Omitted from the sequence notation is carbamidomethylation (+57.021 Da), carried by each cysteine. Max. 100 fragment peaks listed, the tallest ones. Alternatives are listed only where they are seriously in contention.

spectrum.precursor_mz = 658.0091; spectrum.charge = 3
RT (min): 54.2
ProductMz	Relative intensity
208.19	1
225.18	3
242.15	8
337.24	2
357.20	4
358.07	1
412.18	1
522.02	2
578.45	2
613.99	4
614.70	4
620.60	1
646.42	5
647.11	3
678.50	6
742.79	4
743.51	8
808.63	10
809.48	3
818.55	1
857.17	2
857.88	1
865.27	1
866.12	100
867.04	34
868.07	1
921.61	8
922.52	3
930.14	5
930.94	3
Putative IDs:
- LQDMEEALQQAK(+6)EDLAK(+6) - 0.99
Theoretical neutral mass: 1971.0022 Da | Mass error: +1.7 ppm | Backbone bonds with an ion: 7 of 16 | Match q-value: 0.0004 | Taxon: Mus musculus | Precursor neutral mass: 1971.005 Da | Residues the ladder does not order: L8-K17
Peak identities: 225.18 (b2-NH3) | 242.15 (b2) | 357.20 (b3) | 358.07 (b3 isotope) | 578.45 (y10²⁺) | 613.99 (y11²⁺) | 678.50 (y12²⁺) | 742.79 (y13²⁺) | 808.63 (y14²⁺) | 866.12 (y15²⁺) | 930.14 (y16²⁺)

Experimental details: The sample originates from Mus musculus. The sample: treatment: pulsed SILAC heavy lysine diet. Protein cleavage by trypsin. Method used for fragmentation: CID. The fragment scans are low resolution (about ±0.5 m/z).